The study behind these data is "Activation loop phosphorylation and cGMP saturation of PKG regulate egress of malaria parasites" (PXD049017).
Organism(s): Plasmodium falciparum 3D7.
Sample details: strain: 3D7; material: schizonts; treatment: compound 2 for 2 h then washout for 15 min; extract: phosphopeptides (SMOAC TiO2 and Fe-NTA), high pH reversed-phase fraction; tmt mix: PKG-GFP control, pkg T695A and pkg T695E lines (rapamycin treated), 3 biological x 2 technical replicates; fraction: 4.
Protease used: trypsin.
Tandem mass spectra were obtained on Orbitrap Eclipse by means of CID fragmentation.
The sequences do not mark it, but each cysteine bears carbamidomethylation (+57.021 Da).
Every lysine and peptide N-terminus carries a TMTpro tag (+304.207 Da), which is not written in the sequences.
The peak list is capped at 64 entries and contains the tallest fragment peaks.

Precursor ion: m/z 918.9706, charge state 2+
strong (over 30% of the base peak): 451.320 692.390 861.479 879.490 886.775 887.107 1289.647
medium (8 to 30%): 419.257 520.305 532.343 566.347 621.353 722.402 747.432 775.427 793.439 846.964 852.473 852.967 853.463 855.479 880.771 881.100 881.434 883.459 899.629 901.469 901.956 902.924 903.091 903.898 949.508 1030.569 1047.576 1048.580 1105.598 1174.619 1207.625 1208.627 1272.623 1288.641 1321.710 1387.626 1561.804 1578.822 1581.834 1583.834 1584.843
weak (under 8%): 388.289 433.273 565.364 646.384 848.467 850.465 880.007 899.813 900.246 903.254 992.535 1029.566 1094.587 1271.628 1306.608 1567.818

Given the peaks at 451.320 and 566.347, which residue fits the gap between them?
The spacing comes out at 115.027. That corresponds to aspartate (D), residue mass 115.027.

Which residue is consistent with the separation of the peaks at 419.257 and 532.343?
Gap 113.086: leucine or isoleucine (L/I), residue mass 113.084.

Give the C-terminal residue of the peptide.
K, that is, lysine.

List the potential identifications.
NINTNSVGS(ph)DK (secure, 99%)

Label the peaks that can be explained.
419.257 is b1, 451.320 is y1, 532.343 is b2, 566.347 is y2, 646.384 is b3, 692.390 is y4-H3PO4, 747.432 is b4, 861.479 is b5, 992.535 is y7-H3PO4, 1029.566 is b7-H2O, 1047.576 is b7, 1207.625 is y9-H3PO4, 1288.641 is b10-H3PO4

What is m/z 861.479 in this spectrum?
Assignment for m/z 861.479: b5, i.e. the first 5 residues (NINTN), charge 1+.

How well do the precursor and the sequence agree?
Calculated m/z 918.9711 implies an error of -0.5 ppm.